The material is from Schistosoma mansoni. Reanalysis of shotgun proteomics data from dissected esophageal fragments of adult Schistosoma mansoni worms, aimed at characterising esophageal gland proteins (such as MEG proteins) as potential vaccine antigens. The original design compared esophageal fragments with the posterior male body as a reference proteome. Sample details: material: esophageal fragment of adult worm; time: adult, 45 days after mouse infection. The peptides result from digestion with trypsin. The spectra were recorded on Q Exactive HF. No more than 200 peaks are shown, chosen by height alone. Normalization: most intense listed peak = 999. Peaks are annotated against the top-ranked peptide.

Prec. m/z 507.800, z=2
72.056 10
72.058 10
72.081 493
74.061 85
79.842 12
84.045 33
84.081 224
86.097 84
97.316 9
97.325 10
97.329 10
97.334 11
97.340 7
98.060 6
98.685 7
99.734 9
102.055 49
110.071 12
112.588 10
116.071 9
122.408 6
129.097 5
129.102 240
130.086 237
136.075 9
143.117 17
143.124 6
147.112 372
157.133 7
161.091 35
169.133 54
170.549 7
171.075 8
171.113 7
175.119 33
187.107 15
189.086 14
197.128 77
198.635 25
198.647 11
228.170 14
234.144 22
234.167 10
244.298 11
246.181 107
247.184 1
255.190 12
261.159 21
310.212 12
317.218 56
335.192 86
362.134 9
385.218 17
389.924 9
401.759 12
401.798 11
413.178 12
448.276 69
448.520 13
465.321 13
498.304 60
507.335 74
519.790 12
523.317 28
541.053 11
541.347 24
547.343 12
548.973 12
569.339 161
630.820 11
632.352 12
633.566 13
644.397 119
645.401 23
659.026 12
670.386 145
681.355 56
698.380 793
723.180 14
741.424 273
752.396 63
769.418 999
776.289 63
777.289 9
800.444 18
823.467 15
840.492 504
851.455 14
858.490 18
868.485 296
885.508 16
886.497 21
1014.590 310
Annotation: y1 at 147.112 | y2 at 246.181 | y3 at 317.218 | y8 at 858.490 | b3 at 385.218 | b4 at 498.304 | b5 at 569.339 | b6 at 698.380 | b7 at 769.418 | b8 at 868.485 | y1-H2O at 129.102 | y1-NH3 at 130.086 | y2-H2O at 228.170 | b6-NH3 at 681.355 | b7-NH3 at 752.396 | b8-NH3 at 851.455 | a5 at 541.347 | a6 at 670.386 | a7 at 741.424 | a8 at 840.492 | parent at 1014.590 | int(AV-CO) at 143.117 | int(AV) at 171.113 | V immonium at 72.081 | E-H2O immonium at 84.045 | K-NH3 immonium at 84.081 | L/I immonium at 86.097 | E immonium at 102.055 | y2 isotope at 247.184
Putative peptide: RVELAEAVK
Conf.: confident, 99%
Lower-ranked matches: none close
Modifications: none; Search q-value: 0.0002; From protein: Putative p30 dbc protein (G4VSY1); Residues: 739-747; Protein's organism: Schistosoma mansoni; Order not fixed by the main ion series: V2-E3